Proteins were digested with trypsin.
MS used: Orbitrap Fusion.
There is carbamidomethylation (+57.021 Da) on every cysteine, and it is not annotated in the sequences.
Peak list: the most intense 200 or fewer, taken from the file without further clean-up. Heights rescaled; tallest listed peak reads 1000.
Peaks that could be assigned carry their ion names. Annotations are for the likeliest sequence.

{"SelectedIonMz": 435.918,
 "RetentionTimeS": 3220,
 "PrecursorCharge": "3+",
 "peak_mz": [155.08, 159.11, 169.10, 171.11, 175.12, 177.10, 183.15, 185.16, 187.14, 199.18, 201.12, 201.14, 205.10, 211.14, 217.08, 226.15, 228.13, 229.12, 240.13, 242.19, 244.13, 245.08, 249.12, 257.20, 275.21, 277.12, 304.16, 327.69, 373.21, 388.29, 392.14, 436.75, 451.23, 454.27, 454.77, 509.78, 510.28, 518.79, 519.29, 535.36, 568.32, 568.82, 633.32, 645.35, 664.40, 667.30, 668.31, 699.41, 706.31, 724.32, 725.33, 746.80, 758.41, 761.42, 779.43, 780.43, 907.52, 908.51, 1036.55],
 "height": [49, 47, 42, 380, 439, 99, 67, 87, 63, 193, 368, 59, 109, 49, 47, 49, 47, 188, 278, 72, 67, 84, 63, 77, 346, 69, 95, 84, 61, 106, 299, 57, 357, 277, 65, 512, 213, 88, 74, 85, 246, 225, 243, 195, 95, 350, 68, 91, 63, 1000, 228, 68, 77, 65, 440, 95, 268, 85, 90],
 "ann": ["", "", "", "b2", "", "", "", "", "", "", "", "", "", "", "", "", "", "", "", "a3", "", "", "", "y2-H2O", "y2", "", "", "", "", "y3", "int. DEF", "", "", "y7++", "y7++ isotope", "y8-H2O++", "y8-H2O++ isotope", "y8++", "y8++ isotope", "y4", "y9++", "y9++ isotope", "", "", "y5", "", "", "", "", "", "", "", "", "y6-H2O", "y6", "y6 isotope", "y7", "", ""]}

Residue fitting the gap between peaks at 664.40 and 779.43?
It works out to 115.03, which fits aspartate (D) (residue mass 115.03).

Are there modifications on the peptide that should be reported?
No, there is none to report.

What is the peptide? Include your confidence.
{"GLVEKDEFIKK": "99%"}

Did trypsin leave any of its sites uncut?
Number missed: 2, directly after K5 and K10.

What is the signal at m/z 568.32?
m/z: 568.32 | Ion: y9++ | Description: the last 9 residues (VEKDEFIKK), charge 2+